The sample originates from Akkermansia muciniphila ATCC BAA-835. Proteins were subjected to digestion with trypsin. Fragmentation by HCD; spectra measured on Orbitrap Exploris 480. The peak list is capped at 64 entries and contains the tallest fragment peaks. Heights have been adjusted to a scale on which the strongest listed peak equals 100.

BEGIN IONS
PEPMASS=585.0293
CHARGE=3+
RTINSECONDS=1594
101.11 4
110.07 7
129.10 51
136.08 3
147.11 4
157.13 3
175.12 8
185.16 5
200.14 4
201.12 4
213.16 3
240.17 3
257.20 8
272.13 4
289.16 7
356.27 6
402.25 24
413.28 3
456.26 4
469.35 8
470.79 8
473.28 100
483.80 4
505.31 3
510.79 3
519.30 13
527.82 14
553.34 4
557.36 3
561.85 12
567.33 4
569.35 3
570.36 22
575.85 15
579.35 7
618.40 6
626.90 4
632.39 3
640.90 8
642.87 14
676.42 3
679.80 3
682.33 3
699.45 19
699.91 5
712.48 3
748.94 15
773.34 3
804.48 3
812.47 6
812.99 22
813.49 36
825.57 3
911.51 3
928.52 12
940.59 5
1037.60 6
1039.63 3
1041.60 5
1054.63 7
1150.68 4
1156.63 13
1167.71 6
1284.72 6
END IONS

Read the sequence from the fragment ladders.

The 3+ precursor ion, m/z 585.0293, has neutral mass 1752.066 Da.

From a start of water plus a proton (19.018), the y ions read from the C-terminal end:
y1 175.12: +156.10 = R
y2 289.16: +114.04 = N
y3 402.25: +113.09 = L/I
y4 473.28: +71.03 = A
y6 699.45: +226.17 = a mass that would fit L/I + L/I
y7 813.49: +114.04 = N
y8 928.52: +115.03 = D
y9 1041.60: +113.08 = L/I
y10 1156.63: +115.03 = D
y11 1284.72: +128.09 = K
From the final y ion to the full peptide (MH+): 468.35 = residues not identified by this step

b ladder, read from the N-terminal end, beginning with a proton (1.007):
b2 257.20: +256.19 = a mass that would fit K + K
b3 356.27: +99.07 = V
b4 469.35: +113.08 = L/I
b 940.59: +471.24 = residues not identified by this step
b 1054.63: +114.04 = N
b 1167.71: +113.08 = L/I

b 1167.71 plus y 473.28 differs from the neutral mass plus two protons by 113.09 = L/I

That gives [256.19]VLKDLDNLLALNR; these steps do not settle the rest. Leu and Ile weigh the same, so both are written L.

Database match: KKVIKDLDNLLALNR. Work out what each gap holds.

256.19 Da is KK, whose residues add up to 256.190.
Total: 1752.062 Da calculated, 1752.066 Da from the precursor.

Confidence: secure, 99%
Peak annotations:
- a1, 101.11
- b2++, 129.10
- y1, 175.12
- int VI-CO, 185.16
- int VI, 213.16
- b2-NH3, 240.17
- b2, 257.20
- y2-NH3, 272.13
- y2, 289.16
- b3, 356.27
- y3, 402.25
- b7++, 413.28
- y4-NH3, 456.26
- b4, 469.35
- b8++, 470.79
- y4, 473.28
- b9-NH3++, 519.30
- b9++, 527.82
- b10-NH3++, 575.85
- precursor-NH3+++, 579.35
- b11-NH3++, 632.39
- b11++, 640.90
- y11++, 642.87
- b12++, 676.42
- y6, 699.45
- y13++, 748.94
- y14-NH3++, 804.48
- y14++, 812.99
- y7, 813.49
- y8, 928.52
- b8, 940.59
- b9-NH3, 1037.60
- y9, 1041.60
- b9, 1054.63
- b10-NH3, 1150.68
- y10, 1156.63
- b10, 1167.71
- y11, 1284.72